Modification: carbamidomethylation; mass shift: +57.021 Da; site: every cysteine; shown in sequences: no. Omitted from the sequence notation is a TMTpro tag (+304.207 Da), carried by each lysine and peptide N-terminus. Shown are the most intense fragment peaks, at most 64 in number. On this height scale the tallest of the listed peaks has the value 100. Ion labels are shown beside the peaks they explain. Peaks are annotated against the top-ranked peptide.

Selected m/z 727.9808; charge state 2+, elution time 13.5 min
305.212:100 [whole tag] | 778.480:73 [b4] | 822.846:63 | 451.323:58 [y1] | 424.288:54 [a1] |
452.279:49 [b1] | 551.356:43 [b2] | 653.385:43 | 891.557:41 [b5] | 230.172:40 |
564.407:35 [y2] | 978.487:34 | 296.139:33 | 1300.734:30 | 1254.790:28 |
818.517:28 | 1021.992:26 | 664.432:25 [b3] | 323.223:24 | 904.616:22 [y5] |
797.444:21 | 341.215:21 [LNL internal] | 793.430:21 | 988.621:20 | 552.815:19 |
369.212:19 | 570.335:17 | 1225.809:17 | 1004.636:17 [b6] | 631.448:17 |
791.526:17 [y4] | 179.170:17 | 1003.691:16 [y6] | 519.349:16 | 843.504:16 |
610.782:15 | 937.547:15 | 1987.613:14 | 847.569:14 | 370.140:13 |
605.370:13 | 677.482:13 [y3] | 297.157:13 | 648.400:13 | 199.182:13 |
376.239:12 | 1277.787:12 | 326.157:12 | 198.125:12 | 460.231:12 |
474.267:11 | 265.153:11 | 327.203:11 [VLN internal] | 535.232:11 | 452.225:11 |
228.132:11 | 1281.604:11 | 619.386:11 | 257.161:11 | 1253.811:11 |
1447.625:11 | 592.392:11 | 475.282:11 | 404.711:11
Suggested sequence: FVLNLIK 99%
Molecular formula: C58[13C]14H121N11[15N]4O15
Calculated monoisotopic mass: 1453.9518 Da
Matched intensity: 40%
Cleavages seen: 6 of 6
Protein match: Ribosome biogenesis protein BRX1 homolog (BRIX1, Q8TDN6)
Residues: 236-242
Organism: Homo sapiens
Residues whose order the peaks leave open: none

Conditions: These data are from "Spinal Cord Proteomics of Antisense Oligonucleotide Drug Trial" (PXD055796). Sample from Homo sapiens. Experimental condition: run type: fraction series; material: spinal cord tissue; extract: high-pH reversed-phase peptide fraction; fraction: 60. The proteins were cleaved with trypsin. How were the spectra acquired? On Orbitrap Astral, using HCD.